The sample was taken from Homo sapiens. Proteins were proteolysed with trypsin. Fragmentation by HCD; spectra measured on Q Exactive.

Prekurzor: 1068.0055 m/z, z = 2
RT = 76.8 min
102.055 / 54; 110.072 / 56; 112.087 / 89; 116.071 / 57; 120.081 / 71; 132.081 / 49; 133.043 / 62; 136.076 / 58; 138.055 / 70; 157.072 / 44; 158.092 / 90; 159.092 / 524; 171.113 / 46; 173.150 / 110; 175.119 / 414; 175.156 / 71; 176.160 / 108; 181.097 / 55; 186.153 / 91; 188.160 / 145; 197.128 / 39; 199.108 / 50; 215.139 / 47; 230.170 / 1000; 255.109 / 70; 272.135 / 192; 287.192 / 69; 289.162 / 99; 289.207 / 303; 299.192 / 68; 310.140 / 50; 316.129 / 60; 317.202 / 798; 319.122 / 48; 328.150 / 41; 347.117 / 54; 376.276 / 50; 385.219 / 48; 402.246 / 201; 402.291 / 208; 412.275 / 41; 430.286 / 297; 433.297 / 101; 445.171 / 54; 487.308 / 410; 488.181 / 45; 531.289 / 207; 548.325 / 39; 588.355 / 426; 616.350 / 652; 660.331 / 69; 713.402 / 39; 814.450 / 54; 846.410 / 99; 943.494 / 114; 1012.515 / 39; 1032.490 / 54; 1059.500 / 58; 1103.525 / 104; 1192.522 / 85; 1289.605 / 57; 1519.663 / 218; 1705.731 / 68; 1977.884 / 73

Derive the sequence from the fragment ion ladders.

The precursor m/z of 1068.0055 at charge 2+ translates to a neutral mass of 2133.996 Da.

With water plus a proton (19.018) as the starting point, the y ladder from the C-terminus reads:
y1 175.119: +156.101 = R
y2 289.162: +114.043 = N
y3 402.246: +113.084 = L/I
y4 531.289: +129.043 = E
y5 660.331: +129.042 = E
y6 846.410: +186.079 = W
y7 1032.490: +186.080 = W
y8 1192.522: +160.032 = C(+57.02)
y 1519.663: +327.141 = an unassigned stretch
y 1705.731: +186.068 = a gap that may be W, or A + D, or E + G (this step gives no order)
End of the y ladder to MH+: 429.27 = a gap that may be L/I + S, or T + V, after taking off the terminal +229.16 (this step gives no order)

Reading from the N-terminal end, the b series starts at a proton (1.007):
b1 317.202: +316.195 = S with the terminal +229.16
b2 430.286: +113.084 = L/I
b3 487.308: +57.022 = G
b4 616.350: +129.042 = E
b5 713.402: +97.052 = P
b6 814.450: +101.048 = T
b7 943.494: +129.044 = E
b8 1103.525: +160.031 = C(+57.02)
b9 1289.605: +186.080 = W

Sequence matched: (+229.16)-SLGEPTEC(+57.02)WWEEINR (theoretical mass 2133.999 Da). Note that the steps do not separate L from I.

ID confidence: almost certain, 99%
Matched peaks:
* 175.119 = y1 +R
* 289.162 = y2 +N
* 402.246 = y3 +I
* 531.289 = y4 +E
* 660.331 = y5 +E
* 846.410 = y6 +W
* 1032.490 = y7 +W
* 1192.522 = y8 +C(+57.02)
* 1519.663 = y11 +PTE
* 1705.731 = y13 +GE
* 317.202 = b1 +(+229.16)-S
* 430.286 = b2 +L
* 487.308 = b3 +G
* 616.350 = b4 +E
* 713.402 = b5 +P
* 814.450 = b6 +T
* 943.494 = b7 +E
* 1103.525 = b8 +C(+57.02)
* 1289.605 = b9 +W
* 158.092 = y1-NH3
* 272.135 = y2-NH3
* 385.219 = y3-NH3
* 412.275 = b2-H2O
* 289.207 = a1
* 402.291 = a2
* 588.355 = a4
* 1059.500 = precursor-NH3++
* 171.113 = internal-LG
* 181.097 = internal-PT-H2O
* 199.108 = internal-PT
* 310.140 = internal-EPT-H2O
* 316.129 = internal-WE
* 319.122 = internal-C(+57.02)W-CO
* 328.150 = internal-EPT
* 347.117 = internal-C(+57.02)W
* 445.171 = internal-WEE
* 488.181 = internal-PTEC(+57.02)
* 102.055 = imm. E
* 112.087 = imm. R-NH3
* 133.043 = imm. C(cam)
* 159.092 = imm. W
* 230.170 = intact tag